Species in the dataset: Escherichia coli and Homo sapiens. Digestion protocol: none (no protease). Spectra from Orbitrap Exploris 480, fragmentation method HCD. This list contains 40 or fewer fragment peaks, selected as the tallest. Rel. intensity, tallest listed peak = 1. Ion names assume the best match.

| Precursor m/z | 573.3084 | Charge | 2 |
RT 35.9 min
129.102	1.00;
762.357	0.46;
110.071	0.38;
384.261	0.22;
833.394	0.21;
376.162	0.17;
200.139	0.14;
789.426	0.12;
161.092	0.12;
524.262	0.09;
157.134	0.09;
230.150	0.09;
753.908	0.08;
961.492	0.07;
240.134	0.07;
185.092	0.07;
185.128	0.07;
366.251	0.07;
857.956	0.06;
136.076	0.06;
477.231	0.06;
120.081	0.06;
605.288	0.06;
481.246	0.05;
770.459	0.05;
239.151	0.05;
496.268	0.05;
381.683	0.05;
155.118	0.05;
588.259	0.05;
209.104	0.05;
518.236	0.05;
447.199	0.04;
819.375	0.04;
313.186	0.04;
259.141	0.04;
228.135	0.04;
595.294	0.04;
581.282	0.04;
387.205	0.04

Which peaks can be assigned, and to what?
y3 376.162; y4 447.199; y5 518.236; y7 762.357; y7^2 381.683; y8 833.394; y9 961.492; y9^2 481.246; b2 185.128; b4 384.261; b8 770.459; b4-18 366.251; a2 157.134; int AK 200.139; int AH 209.104; int APFA 387.205; int PFAAH 524.262; int PFAAHG 581.282; imm H 110.071; imm F 120.081; imm Y 136.076

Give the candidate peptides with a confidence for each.
LAKAPFAAHGY - 99%

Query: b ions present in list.
b2, b4 and b8.

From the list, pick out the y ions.
y3, y4, y5, y7, y8 and y9.

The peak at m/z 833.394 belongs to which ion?
The signal at m/z 833.394 corresponds to y8, namely the last 8 residues (APFAAHGY), charge 1+.